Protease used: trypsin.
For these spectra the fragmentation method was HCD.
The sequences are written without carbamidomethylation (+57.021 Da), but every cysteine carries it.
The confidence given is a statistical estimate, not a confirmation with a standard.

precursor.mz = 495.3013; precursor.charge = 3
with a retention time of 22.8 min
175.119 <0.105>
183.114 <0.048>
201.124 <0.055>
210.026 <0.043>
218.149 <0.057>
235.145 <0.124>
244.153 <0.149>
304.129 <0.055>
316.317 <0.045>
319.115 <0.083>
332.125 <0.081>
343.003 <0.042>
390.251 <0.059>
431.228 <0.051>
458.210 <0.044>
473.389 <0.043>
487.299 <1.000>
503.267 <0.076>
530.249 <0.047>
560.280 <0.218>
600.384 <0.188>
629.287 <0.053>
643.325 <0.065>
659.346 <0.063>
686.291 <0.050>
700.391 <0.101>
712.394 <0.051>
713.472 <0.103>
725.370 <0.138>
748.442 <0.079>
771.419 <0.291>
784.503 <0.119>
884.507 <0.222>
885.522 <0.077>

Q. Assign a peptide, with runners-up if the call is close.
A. KITEEVAIIPSKR
Estimated probability: 99%

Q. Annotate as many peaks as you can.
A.
- y4, 487.299
- b7, 771.419
- b8, 884.507
- y5, 600.384
- y4^2, 244.153
- y4-18^2, 235.145
- y7, 784.503
- y1, 175.119
- y6, 713.472
- b6, 700.391
- y3, 390.251

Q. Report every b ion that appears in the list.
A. b6, b7 and b8.

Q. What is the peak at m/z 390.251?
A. The peak at m/z 390.251 belongs to y3, i.e. the last 3 residues (SKR), charge 1+.

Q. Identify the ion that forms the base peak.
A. Identity of m/z 487.299: y4 - the last 4 residues (PSKR), charge 1+.

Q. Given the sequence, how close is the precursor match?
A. Theoretical m/z = 495.2996, thus error = +3.4 ppm.